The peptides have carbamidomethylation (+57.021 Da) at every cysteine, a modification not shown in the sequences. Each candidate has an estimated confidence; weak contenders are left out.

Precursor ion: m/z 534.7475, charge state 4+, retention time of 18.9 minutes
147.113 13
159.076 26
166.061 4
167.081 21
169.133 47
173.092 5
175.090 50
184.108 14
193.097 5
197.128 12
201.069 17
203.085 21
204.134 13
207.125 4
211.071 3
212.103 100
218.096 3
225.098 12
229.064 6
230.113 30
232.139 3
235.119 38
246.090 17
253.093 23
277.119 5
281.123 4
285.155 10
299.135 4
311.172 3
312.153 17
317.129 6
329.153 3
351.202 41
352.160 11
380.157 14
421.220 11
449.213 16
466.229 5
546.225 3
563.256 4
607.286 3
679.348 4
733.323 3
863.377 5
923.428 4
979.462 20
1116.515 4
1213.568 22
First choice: GTAMNPVDHPHGGGEGRN(+0.98)FGK (98%)
Modified residues: deamidation on N18
Elemental formula: C89H134N30O30S
Calculated monoisotopic mass: 2134.9603 Da
Error: +0.3 ppm
Matched intensity: 80%
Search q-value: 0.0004
Protein match: Large ribosomal subunit protein uL2 (rplB, P60424)
Residues whose order the peaks leave open: G1-T2, M4-H9, G12-E15, G16-R17
Labelled peaks: 147.113 is y1, 204.134 is y2, 351.202 is y3, 466.229 is y4, 679.348 is y6, 979.462 is y10, 1116.515 is y11, 1213.568 is y12, 607.286 is y12^2+, 159.076 is b2, 230.113 is b3, 212.103 is b3-H2O, 169.133 is int PV-CO, 173.092 is int TA, 175.090 is int AM-CO, 197.128 is int PV, 203.085 is int AM, 207.125 is int HP-CO, 218.096 is int MN-CO, 225.098 is int DH-CO, 235.119 is int HP, 246.090 is int MN, 253.093 is int DH, 311.172 is int NPV, 312.153 is int PVD, 317.129 is int AMN, 352.160 is int VDH, 449.213 is int PVDH

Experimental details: Species of origin: Escherichia coli. For digestion, trypsin was used. Acquisition was done on Q Exactive.